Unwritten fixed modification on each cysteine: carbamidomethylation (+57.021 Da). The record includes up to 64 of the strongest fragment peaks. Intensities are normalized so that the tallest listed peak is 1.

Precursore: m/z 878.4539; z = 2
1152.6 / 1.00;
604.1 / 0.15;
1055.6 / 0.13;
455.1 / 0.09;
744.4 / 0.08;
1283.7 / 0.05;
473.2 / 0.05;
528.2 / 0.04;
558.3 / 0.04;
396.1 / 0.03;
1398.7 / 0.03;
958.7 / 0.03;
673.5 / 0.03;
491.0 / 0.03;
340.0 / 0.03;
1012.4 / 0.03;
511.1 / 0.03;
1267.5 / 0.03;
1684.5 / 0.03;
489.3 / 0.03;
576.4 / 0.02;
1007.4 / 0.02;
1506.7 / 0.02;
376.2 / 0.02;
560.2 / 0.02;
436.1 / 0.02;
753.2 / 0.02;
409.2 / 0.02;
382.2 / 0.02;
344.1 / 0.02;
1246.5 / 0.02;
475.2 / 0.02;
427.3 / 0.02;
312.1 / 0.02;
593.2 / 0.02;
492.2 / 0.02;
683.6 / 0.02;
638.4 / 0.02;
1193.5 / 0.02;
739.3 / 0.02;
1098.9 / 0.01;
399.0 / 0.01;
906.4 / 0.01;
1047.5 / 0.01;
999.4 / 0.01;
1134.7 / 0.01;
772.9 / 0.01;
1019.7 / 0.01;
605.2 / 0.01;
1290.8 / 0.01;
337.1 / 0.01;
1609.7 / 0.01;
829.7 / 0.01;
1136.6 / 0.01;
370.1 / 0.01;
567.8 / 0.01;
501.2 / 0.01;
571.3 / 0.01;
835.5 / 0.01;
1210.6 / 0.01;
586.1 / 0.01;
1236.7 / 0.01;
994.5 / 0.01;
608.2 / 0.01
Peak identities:
* 489.3 = y4
* 560.2 = y5
* 673.5 = y6
* 744.4 = y7
* 958.7 = y9
* 1055.6 = y10
* 528.2 = y10^2
* 1152.6 = y11
* 1283.7 = y12
* 1398.7 = y13
* 473.2 = b4
* 604.1 = b5
* 1012.4 = b9
* 1267.5 = b12
* 340.0 = b3-18
* 455.1 = b4-18
* 605.2 = b5 13C
Hits:
1) EDLDMPPDVALATQIK, probability 99%
PTMs: none
Monoisotopic mass: 1754.8761 Da
Mass error: +9.8 ppm
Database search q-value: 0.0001
Residues whose order the peaks leave open: E1-L3, D8-V9, T13-K16

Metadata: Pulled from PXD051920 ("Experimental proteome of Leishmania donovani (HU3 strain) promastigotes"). Source species: Leishmania donovani. Sample conditions: strain: HU3; material: promastigote cells; time: mid-logarithmic growth phase; medium: RPMI with 10% fetal bovine serum and hemin. Peptides were generated by digestion with trypsin. The measurements were made on LTQ Orbitrap Velos. Expect fragment mass errors of up to 0.5 m/z.